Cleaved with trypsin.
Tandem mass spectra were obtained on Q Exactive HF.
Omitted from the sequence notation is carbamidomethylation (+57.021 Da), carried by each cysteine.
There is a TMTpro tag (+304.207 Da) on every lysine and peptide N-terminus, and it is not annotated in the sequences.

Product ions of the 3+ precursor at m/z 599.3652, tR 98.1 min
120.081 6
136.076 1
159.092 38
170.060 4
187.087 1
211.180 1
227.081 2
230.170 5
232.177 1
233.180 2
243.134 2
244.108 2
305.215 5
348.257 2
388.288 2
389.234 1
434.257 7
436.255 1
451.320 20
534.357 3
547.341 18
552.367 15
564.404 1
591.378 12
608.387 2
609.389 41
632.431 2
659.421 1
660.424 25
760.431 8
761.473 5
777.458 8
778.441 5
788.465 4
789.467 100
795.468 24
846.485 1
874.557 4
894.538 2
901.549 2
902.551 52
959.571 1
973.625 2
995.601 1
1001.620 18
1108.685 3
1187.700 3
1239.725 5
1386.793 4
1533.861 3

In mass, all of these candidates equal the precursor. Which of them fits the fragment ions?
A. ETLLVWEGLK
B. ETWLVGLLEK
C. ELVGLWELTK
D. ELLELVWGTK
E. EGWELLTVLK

It's D: ELLELVWGTK.

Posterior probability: 99%
Labelled peaks: 159.092 is Imm-W, 243.134 is internal LE, 244.108 is internal WG, 305.215 is tag ion, 389.234 is y4-H2O^2, 434.257 is b1, 451.320 is y1, 534.357 is y2-H2O, 547.341 is b2, 552.367 is y2, 591.378 is y3-H2O, 609.389 is y3, 632.431 is a3, 660.424 is b3, 761.473 is a4, 777.458 is y4-H2O, 778.441 is y4-NH3, 789.467 is b4, 795.468 is y4, 874.557 is a5, 894.538 is y5, 902.551 is b5, 973.625 is a6, 1001.620 is b6, 1187.700 is b7